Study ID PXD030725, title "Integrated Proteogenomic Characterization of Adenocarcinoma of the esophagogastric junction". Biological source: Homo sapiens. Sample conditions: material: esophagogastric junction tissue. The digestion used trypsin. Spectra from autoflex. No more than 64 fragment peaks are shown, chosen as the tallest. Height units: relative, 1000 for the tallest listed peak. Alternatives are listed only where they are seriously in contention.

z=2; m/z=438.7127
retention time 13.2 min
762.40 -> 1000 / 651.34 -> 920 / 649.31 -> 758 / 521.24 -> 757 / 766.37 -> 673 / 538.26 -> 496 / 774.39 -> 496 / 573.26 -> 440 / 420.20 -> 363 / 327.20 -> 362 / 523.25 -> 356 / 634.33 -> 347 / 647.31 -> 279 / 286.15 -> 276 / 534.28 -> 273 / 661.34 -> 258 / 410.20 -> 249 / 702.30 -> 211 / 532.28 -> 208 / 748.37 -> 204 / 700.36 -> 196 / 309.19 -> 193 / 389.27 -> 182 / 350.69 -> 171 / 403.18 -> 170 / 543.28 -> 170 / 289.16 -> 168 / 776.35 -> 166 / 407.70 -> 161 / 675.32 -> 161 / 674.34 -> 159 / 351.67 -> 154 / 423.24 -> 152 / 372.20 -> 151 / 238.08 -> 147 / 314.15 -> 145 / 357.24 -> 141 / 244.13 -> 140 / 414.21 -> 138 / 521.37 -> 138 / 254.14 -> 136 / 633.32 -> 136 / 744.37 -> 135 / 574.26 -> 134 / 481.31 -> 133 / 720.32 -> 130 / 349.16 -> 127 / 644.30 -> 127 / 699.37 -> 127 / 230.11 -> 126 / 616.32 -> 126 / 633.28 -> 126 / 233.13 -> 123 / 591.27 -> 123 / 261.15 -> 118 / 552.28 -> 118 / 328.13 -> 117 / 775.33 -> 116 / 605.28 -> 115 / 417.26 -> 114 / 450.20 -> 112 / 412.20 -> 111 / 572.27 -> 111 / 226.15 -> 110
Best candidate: QD[-18.0106]LAYER
Estimated confidence: 65%
Precursor neutral mass: 875.411 Da
Annotation: 538.26 y4, 651.34 y5, 748.37 y6, 410.20 b4, 573.26 b5, 702.30 b6, 286.15 y2-H2O, 450.20 y3-NH3, 521.24 y4-NH3, 634.33 y5-NH3